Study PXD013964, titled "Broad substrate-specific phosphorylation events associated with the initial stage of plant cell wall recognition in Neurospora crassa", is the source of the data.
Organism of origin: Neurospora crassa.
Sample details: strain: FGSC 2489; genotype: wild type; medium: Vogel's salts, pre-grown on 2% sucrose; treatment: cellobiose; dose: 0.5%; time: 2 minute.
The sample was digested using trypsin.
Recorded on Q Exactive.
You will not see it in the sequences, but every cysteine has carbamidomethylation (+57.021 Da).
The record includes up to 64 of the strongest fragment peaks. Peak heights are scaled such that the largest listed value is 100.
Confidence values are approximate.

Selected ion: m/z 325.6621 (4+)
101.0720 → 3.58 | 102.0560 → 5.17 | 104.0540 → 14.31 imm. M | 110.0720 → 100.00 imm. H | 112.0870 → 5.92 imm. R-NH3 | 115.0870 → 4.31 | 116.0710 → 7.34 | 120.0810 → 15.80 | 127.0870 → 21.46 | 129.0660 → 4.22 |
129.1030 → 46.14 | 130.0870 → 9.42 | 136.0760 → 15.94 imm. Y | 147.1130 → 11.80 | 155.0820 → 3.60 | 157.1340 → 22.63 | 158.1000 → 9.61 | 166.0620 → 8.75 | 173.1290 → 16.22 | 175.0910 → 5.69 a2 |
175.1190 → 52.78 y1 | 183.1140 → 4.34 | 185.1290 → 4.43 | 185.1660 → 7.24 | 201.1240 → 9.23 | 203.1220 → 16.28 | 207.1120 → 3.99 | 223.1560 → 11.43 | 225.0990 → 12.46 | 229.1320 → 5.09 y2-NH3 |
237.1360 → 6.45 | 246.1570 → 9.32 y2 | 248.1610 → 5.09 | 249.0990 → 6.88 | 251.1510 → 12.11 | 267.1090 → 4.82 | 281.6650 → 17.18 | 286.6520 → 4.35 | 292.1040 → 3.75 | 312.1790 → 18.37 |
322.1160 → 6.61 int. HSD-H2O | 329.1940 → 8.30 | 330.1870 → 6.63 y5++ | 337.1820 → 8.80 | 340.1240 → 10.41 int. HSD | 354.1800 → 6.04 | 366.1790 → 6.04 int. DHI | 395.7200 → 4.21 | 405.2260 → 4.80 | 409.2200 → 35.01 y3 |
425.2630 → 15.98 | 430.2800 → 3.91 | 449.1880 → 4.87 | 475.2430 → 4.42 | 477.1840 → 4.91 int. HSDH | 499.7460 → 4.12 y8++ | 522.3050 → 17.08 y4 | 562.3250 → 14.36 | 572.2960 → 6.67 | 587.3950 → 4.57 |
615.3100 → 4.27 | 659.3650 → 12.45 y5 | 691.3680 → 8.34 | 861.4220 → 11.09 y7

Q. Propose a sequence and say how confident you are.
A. AMVHSDHIYAR
Match probability: 99%

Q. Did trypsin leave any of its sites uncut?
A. No missed sites.

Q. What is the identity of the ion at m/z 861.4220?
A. mz=861.4220; ion=y7; description=the last 7 residues (SDHIYAR), charge 1+

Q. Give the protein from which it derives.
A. DNA replication licensing factor MCM6 (NCU05194, Q7S9D8), residues 471 to 481.

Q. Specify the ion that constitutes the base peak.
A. At m/z 110.0720 the ion is imm. H, which denotes the immonium ion of histidine.